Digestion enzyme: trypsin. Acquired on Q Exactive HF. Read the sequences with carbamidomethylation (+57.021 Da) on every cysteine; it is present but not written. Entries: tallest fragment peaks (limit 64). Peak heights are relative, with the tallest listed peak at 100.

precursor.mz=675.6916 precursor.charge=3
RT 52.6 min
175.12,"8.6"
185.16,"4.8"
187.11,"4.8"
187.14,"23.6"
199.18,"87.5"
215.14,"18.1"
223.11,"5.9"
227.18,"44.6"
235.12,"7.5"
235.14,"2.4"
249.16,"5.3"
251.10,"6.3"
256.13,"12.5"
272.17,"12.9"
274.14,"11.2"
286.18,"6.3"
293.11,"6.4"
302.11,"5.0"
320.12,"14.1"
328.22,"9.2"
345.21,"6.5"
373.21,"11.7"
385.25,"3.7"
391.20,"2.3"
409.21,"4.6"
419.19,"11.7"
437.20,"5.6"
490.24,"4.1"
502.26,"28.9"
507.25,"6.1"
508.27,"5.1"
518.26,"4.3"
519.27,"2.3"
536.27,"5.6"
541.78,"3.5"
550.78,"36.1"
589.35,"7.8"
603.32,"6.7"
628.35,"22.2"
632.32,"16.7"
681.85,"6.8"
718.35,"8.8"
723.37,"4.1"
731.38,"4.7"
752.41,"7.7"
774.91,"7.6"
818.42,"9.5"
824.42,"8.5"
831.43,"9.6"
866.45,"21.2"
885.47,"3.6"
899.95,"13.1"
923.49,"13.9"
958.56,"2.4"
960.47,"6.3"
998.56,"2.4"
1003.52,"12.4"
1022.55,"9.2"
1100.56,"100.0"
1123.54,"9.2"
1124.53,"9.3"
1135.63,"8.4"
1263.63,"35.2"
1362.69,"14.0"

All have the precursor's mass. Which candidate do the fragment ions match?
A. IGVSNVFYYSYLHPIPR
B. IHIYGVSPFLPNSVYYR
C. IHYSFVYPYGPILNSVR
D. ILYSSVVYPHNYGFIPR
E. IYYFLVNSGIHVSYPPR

D.

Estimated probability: 0.99
Peak labels:
- y(1)+, 175.12
- int. SV, 187.11
- a(2)+, 199.18
- int. YS-CO, 223.11
- b(2)+, 227.18
- int. PH, 235.12
- int. YS, 251.10
- int. SSV-H2O, 256.13
- y(2)+, 272.17
- int. SSV, 274.14
- int. SVV, 286.18
- int. SSVV, 373.21
- y(3)+, 385.25
- int. YSSV, 437.20
- y(8)++, 502.26
- y(9)++, 550.78
- y(5)+, 589.35
- y(10)++, 632.32
- y(11)++, 681.85
- y(12)++, 731.38
- y(6)+, 752.41
- y(13)++, 774.91
- y(14)++, 818.42
- y(7)+, 866.45
- y(15)++, 899.95
- y(8)+, 1003.52
- b(9)+, 1022.55
- y(9)+, 1100.56
- y(10)+, 1263.63
- y(11)+, 1362.69